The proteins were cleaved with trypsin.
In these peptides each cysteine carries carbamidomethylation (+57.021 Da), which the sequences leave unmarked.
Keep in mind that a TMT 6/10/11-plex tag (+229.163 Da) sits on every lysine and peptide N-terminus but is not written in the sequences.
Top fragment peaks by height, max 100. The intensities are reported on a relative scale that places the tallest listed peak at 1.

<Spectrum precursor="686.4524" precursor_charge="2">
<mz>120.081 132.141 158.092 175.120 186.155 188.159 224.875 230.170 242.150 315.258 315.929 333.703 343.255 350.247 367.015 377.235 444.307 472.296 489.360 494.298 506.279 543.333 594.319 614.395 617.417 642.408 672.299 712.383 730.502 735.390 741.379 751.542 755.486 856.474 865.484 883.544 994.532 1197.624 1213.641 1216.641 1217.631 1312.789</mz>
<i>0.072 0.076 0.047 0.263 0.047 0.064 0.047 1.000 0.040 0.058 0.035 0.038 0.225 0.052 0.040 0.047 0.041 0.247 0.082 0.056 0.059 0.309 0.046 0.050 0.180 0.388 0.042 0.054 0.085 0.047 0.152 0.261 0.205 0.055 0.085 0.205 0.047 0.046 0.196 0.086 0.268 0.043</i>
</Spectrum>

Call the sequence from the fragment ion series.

The neutral mass is 1370.890 Da for the 2+ precursor at m/z 686.4524.

y-ion ladder, read starting at the C-terminus, from H2O plus a proton (19.018):
y2 489.360: +470.342 = possibly K(+229.16) + L/I
y3 617.417: +128.057 = Q
y4 730.502: +113.085 = L/I
Going from the last y ion to the whole peptide (MH+): 641.40 = a gap, not read here

b ions in order from the N-terminus, measured from a proton (1.007):
b1 343.255: +342.248 = L/I with the terminal +229.16
b2 472.296: +129.041 = E
b3 543.333: +71.037 = A
b4 642.408: +99.075 = V
b5 755.486: +113.078 = L/I
b6 883.544: +128.058 = Q
(MH+ - H2O) less the final b ion: 470.34 = possibly K(+229.16) + L/I

Result: LEAVLQ(470.342 Da), incomplete where a mass is shown. L stands for leucine or isoleucine, which have the same mass.

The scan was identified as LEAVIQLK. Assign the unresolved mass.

Gap 470.342 -> LK[TMT6plex] (470.342)
The peptide's calculated mass is 1370.890 Da.

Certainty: very high, 99%
Peak annotations:
230.170  intact tag
315.258  a(1)
343.255  b(1)
472.296  b(2)
489.360  y(2)
543.333  b(3)
617.417  y(3)
642.408  b(4)
730.502  y(4)
755.486  b(5)
883.544  b(6)